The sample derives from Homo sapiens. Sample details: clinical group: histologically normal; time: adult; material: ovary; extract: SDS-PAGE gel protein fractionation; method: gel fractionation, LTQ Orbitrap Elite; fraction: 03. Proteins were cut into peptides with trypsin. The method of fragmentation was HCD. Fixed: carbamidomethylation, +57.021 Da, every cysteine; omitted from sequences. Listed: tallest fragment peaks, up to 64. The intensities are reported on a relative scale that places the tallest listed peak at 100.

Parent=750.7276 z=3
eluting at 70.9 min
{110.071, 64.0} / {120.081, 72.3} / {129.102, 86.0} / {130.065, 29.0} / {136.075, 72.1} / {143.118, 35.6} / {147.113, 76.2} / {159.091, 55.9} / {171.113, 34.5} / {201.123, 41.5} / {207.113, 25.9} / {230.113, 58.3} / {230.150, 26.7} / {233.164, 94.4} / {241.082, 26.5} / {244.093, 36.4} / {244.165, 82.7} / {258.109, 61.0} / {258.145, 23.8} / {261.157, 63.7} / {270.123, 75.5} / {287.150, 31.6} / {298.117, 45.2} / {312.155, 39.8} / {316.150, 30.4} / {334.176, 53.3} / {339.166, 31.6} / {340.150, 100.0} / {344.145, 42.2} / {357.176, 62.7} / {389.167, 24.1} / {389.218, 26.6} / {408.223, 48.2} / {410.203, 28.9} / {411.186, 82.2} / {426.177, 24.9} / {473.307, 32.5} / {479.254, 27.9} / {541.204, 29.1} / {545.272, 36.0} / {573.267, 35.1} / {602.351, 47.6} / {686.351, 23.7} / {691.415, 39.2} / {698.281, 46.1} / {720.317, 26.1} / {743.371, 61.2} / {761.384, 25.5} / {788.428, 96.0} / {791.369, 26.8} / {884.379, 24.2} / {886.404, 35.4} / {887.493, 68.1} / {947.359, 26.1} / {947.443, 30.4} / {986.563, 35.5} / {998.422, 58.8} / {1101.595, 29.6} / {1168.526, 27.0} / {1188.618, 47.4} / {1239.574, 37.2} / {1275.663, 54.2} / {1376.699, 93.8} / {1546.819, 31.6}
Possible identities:
1. QEVAYIGITSSDVVWETKPK, 99%
Modified residues: none
Chemical formula: C102H160N24O33
Explained intensity: 58%
Backbone bonds with an ion: 15 of 19
Protein's organism: Homo sapiens
Order taken from the database: Q1-E2, A4-I6, T17-K18
Peak assignments: 129.102 [y1-H2O] | 136.075 [immonium Y] | 143.118 [internal VA-CO] | 147.113 [y1] | 159.091 [immonium W] | 171.113 [internal VA] | 230.113 [a2] | 230.150 [internal TK] | 241.082 [b2-NH3] | 244.165 [y2] | 258.109 [b2] | 334.176 [internal VAY] | 339.166 [b3-H2O] | 340.150 [b3-NH3] | 357.176 [b3] | 389.167 [internal SSDV] | 410.203 [b4-H2O] | 411.186 [b4-NH3] | 473.307 [y4] | 545.272 [internal WETK] | 573.267 [b5-H2O] | 602.351 [y5] | 686.351 [b6-H2O] | 743.371 [b7-H2O] | 761.384 [b7] | 788.428 [y6] | 887.493 [y7] | 986.563 [y8] | 1101.595 [y9] | 1188.618 [y10] | 1275.663 [y11] | 1376.699 [y12] | 1546.819 [y14]
Looks chimeric with: LFAGINSVCFDEK, charge 2, m/z 750.36; its peaks: 261.157 [b2] | 389.218 [b4] | 698.281 [y5] | 884.379 [y7] | 998.422 [y8] | 1168.526 [y10] | 1239.574 [y11]